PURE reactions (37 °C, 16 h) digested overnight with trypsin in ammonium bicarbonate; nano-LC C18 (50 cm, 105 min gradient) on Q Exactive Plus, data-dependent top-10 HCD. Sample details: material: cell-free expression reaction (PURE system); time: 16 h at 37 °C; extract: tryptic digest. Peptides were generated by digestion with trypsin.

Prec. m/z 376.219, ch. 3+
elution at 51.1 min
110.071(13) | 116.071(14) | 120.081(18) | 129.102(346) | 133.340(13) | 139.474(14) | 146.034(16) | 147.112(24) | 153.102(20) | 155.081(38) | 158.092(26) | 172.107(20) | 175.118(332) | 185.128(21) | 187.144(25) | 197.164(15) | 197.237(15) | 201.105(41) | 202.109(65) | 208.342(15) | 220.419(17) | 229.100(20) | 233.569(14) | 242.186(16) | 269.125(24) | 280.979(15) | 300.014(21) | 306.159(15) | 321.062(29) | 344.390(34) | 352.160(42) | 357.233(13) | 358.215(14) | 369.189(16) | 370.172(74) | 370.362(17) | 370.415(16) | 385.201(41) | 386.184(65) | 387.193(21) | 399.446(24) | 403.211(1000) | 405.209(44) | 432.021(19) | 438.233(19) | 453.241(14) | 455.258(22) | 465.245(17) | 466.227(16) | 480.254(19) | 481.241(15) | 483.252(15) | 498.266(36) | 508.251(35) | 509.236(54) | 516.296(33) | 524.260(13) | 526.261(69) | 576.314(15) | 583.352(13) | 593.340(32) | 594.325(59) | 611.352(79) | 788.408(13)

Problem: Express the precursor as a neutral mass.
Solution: The calculation (m/z − 1.00728) × 3 returns 1125.635 Da.

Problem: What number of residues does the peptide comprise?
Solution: It has 10 residues.

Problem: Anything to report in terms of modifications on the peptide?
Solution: None to report.

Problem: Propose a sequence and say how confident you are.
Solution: IKPGNTLPMR (very high)

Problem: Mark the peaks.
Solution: int(PG) at 155.081, y1-NH3 at 158.092, y1 at 175.118, int(PM-CO) at 201.105, y3(2+) at 202.109, int(PM) at 229.100, b2 at 242.186, int(PGN) at 269.125, y2 at 306.159, int(PGNT) at 370.172, y3-H2O at 385.201, y3-NH3 at 386.184, y3 at 403.211, int(PGNTL) at 483.252, y4 at 516.296, a6 at 583.352, b6-H2O at 593.340, b6-NH3 at 594.325, b6 at 611.352, y7 at 788.408